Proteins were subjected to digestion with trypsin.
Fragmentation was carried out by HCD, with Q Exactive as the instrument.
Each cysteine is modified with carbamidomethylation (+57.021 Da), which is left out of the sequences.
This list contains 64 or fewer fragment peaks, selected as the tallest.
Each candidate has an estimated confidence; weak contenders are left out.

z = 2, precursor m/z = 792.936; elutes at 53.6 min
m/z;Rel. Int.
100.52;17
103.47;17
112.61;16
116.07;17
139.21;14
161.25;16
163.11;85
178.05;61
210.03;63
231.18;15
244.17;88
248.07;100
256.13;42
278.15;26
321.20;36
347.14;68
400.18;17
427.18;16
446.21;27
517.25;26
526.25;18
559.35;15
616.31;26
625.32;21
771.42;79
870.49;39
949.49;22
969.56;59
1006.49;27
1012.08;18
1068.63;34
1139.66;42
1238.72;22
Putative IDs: {"SCVVAVVVPDVDVVK": "confident, 99%"}
Modified residues: only the fixed ones; Chemical formula: C70H121N17O22S; Monoisotopic mass: 1583.8593 Da; Matched intensity: 50%; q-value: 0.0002; Precursor neutral mass: 1583.857 Da
Peak annotations: 248.07 [b2], 347.14 [b3], 427.18 [int PDVD], 446.21 [b4], 517.25 [b5], 526.25 [int PDVDV], 559.35 [y5], 616.31 [b6], 625.32 [int PDVDVV], 771.42 [y7], 870.49 [y8], 969.56 [y9], 1068.63 [y10], 1139.66 [y11], 1238.72 [y12]